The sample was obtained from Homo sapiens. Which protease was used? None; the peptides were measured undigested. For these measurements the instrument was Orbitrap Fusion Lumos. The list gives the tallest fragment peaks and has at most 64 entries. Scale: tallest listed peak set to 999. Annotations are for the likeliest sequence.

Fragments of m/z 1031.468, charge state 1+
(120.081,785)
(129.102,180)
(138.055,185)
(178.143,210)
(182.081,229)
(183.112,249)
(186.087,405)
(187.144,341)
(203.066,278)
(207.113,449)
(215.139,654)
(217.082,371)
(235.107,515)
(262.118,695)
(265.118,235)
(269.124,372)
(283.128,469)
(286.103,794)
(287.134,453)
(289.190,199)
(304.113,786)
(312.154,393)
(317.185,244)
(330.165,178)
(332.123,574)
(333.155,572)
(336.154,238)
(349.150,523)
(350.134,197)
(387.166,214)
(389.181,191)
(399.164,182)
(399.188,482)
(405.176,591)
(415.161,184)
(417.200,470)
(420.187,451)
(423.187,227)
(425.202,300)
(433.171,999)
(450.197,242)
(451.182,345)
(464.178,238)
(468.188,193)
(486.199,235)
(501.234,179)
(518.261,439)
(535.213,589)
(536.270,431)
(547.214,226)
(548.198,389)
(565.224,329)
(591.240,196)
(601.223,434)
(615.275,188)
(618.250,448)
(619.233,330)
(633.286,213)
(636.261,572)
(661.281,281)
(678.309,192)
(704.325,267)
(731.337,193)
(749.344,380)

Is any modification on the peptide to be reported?
No, there is none to report.

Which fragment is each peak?
182.081 y1 | 283.128 y2 | 615.275 y5 | 215.139 b2 | 330.165 b3 | 417.200 b4 | 678.309 b6 | 749.344 b7 | 265.118 y2-H2O | 336.154 y3-H2O | 450.197 y4-H2O | 451.182 y4-NH3 | 399.188 b4-H2O | 661.281 b6-NH3 | 731.337 b7-H2O | 187.144 a2 | 269.124 internal NAT-H2O | 286.103 internal TDS-H2O | 287.134 internal NAT | 304.113 internal TDS | 332.123 internal DSF-H2O | 333.155 internal FNA | 349.150 internal SFN | 350.134 internal DSF | 420.187 internal SFNA | 464.178 internal DSFN | 120.081 immonium F

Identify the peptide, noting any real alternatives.
1. ITDSFNATY (near certain, 99%)

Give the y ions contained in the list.
y1, y2 and y5.

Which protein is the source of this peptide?
Cleavage and polyadenylation specificity factor subunit 2 (CPSF2, Q9P2I0), residues 199 to 207.

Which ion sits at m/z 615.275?
The peak at m/z 615.275 belongs to y5, i.e. the last 5 residues (FNATY), charge 1+.